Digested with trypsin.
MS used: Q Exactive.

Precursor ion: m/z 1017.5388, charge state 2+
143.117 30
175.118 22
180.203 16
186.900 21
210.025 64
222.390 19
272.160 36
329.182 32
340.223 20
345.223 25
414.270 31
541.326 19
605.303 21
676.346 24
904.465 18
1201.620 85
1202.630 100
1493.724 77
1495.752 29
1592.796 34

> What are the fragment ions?
175.12 → y_1 +R
345.22 → y_3 +GI
605.30 → y_5 +ME
676.35 → y_6 +A
904.47 → y_8 +LD
1201.62 → y_11 +PSL
1493.72 → y_13 +YE
1592.80 → y_14 +V
272.16 → b_3 +GIT
329.18 → b_4 +G
541.33 → b_6 +LV
143.12 → a_2
1202.63 → y_11 isotope

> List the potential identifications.
GITGLVYEPSLLDAMEGIR
Certainty: fairly confident

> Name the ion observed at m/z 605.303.
The peak at m/z 605.303 is y_5: the last 5 residues (MEGIR), charge 1+.

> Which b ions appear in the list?
b3, b4 and b6.